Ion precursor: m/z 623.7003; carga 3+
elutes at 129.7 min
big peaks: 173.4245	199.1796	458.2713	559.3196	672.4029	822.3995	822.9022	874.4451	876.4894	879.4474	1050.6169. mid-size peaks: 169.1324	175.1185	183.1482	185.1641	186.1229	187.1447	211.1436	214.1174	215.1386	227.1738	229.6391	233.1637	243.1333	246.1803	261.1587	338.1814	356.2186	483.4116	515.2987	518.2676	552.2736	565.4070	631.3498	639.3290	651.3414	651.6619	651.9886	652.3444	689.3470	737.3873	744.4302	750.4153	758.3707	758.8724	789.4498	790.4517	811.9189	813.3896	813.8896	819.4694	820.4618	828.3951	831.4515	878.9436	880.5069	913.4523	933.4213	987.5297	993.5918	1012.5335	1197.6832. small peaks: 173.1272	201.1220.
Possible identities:
1) KLPIIAEDLGFLTPSVR, 99%
Modified residues: none | Molecular formula: C87H145N21O24 | Mass error: +1.0 ppm | Explained intensity: 33% | Bond coverage: 8 of 16 | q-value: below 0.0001 | From protein: 4-alpha-glucanotransferase (malQ, C0D831) | Protein positions: 352-368 | Precursor neutral mass: 1868.079 Da
Peak assignments: 175.1185 is y1; 229.6391 is y4(2+); 458.2713 is y4; 559.3196 is y5; 565.4070 is b5; 639.3290 is PIIAED internal; 672.4029 is y6; 789.4498 is b15-H2O(2+); 819.4694 is y7; 876.4894 is y8; 880.5069 is b8; 993.5918 is b9; 1050.6169 is b10; 1197.6832 is b11

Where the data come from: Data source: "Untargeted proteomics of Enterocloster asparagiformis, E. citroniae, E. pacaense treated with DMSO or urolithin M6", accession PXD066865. The proteins had been digested by trypsin. Spectrometer: Orbitrap Fusion.